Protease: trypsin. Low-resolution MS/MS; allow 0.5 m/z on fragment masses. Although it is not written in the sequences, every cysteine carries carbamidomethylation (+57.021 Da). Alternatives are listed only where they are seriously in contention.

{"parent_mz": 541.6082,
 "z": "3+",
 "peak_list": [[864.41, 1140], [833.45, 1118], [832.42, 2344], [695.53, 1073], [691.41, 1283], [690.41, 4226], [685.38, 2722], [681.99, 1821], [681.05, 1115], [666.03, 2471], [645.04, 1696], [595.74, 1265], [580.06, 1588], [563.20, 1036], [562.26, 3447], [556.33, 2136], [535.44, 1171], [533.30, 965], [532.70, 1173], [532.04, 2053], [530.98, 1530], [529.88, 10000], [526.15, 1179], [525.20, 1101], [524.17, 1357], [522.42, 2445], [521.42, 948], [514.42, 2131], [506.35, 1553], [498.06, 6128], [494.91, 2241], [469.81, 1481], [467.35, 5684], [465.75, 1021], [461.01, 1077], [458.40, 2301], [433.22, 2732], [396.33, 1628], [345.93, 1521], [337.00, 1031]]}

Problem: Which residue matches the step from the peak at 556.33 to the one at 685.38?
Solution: Here the gap is 129.05, a match for glutamate (E) with its residue mass of 129.04.

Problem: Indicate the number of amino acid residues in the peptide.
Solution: It contains 14 residues.

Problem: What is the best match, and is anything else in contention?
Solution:
* LPM[Oxidation]VVEFTQESAQK [0.99]

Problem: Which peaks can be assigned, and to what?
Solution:
467.35 b8^2+
690.41 y6
562.26 y5
433.22 y4
685.38 b6
522.42 b9-18^2+
832.42 b7
458.40 b8-18^2+
556.33 b5
396.33 y7^2+
469.81 y8^2+
691.41 y6 iso1
595.74 b10^2+
833.45 b7 iso1
563.20 y5 iso1

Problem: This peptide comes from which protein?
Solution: Protein disulfide-isomerase (CGI_10026048, K1Q6X5), residues 229 to 242; number of other genes with the same peptide: 5.

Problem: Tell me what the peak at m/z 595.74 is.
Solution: The identity of the m/z 595.74 peak is b10^2+: the first 10 residues (LPMVVEFTQE), charge 2+.